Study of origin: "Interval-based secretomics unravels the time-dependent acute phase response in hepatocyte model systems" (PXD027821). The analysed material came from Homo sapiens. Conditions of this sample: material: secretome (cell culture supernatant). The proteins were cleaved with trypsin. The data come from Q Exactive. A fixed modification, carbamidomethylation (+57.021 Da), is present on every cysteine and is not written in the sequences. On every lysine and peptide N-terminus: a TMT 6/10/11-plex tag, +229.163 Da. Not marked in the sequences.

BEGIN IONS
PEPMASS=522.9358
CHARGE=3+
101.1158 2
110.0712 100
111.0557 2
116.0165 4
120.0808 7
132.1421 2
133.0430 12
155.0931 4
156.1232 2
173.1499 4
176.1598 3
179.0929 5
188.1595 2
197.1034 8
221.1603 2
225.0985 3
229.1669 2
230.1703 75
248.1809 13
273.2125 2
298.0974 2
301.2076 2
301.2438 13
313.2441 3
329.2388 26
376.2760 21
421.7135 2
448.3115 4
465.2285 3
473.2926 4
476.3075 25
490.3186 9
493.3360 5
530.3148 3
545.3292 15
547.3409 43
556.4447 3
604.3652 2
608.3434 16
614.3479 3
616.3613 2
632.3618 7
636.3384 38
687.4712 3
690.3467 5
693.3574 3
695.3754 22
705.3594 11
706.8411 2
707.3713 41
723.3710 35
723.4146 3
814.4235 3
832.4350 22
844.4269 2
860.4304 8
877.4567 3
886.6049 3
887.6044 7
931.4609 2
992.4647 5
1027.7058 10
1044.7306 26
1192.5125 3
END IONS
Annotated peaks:
| m/z | ion |
|---|---|
| 110.0712 | immonium H |
| 120.0808 | immonium F |
| 133.0430 | immonium C(cam) |
| 197.1034 | SH-CO internal |
| 225.0985 | SH internal |
| 230.1703 | tag ion |
| 298.0974 | HC internal |
| 301.2438 | a1 |
| 329.2388 | b1 |
| 376.2760 | y1 |
| 421.7135 | b5-H2O++ |
| 448.3115 | a2 |
| 473.2926 | y2-NH3 |
| 476.3075 | b2 |
| 490.3186 | y2 |
| 530.3148 | y3-NH3 |
| 547.3409 | y3 |
| 608.3434 | a3 |
| 636.3384 | b3 |
| 690.3467 | y4-NH3 |
| 695.3754 | a4 |
| 705.3594 | b4-H2O |
| 707.3713 | y4 |
| 723.3710 | b4 |
| 832.4350 | a5 |
| 844.4269 | y5 |
| 860.4304 | b5 |
| 931.4609 | y6 |
Peptide call: VFCSHCGNK
Confidence: confident, 99%
Mods: only the fixed ones
Monoisotopic mass: 1565.7848 Da
Backbone bonds with an ion: 8 of 8
Protein match: RNA-binding protein NOB1 (NOB1, Q9ULX3)
Neutral mass: 1565.786 Da